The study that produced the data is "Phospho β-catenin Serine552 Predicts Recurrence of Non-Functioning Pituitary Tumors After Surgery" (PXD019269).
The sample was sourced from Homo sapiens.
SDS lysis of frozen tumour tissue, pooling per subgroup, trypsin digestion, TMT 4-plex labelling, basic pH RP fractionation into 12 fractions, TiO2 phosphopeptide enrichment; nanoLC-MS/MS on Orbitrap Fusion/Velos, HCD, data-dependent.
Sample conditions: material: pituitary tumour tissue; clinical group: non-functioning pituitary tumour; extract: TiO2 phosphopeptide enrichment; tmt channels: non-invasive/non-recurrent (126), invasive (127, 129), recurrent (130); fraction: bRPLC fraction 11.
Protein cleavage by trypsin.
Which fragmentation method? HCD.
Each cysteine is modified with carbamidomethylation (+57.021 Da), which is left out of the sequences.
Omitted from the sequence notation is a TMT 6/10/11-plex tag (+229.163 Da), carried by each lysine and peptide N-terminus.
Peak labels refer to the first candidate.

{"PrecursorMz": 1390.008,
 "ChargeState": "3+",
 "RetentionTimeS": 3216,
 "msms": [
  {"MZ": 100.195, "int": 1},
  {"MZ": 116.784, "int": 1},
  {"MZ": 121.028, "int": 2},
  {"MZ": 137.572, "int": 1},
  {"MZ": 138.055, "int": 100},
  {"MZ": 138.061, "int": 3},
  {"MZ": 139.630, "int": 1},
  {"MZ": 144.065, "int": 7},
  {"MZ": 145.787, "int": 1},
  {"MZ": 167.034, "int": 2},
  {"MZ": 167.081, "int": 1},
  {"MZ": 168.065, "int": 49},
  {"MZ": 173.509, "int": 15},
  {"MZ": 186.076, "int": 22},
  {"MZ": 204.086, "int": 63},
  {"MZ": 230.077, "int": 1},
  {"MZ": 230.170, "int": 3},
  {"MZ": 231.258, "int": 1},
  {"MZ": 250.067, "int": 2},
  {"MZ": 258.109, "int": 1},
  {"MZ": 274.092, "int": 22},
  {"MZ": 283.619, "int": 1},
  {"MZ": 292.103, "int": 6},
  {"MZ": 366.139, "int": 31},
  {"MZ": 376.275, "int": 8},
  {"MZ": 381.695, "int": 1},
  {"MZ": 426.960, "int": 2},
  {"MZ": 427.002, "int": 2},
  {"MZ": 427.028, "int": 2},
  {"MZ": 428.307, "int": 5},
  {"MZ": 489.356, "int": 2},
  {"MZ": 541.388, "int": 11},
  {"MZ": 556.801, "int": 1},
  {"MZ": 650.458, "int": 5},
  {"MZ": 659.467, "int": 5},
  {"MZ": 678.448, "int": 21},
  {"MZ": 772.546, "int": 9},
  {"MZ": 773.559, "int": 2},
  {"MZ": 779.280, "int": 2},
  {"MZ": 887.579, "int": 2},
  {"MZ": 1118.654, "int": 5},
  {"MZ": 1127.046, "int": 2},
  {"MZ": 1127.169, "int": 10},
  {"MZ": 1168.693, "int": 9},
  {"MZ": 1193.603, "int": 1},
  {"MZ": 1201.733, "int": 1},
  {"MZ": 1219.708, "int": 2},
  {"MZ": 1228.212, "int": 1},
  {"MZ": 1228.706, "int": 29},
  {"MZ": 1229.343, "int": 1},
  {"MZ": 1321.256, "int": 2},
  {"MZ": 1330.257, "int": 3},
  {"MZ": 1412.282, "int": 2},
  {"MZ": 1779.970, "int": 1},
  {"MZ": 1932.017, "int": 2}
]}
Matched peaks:
* 376.275 = y1 +K
* 489.356 = y2 +I
* 659.467 = y4 +GL
* 772.546 = y5 +I
* 887.579 = y6 +D
* 1201.733 = y9 +SQV
* 428.307 = b2 +VV
* 541.388 = b3 +L
* 678.448 = b4 +H
* 138.055 = oxonium HexNAc fragment
* 144.065 = oxonium HexNAc fragment
* 168.065 = oxonium HexNAc-2H2O
* 186.076 = oxonium HexNAc-H2O
* 204.086 = oxonium HexNAc
* 274.092 = oxonium NeuAc-H2O
* 292.103 = oxonium NeuAc
* 366.139 = oxonium HexHexNAc
* 1127.169 = Y0^2+
* 1228.706 = Y1^2+
* 1330.257 = Y2^2+
* 230.170 = tag ion
Proposed peptide: VVLHPN(HexNAc4Hex5NeuAc1)YSQVDIGLIK selected as M+1 (confidence 0.90)
Matched intensity: 84%
Protein: Haptoglobin (HP, P00738)
Location: 236-251
Protein's organism: Homo sapiens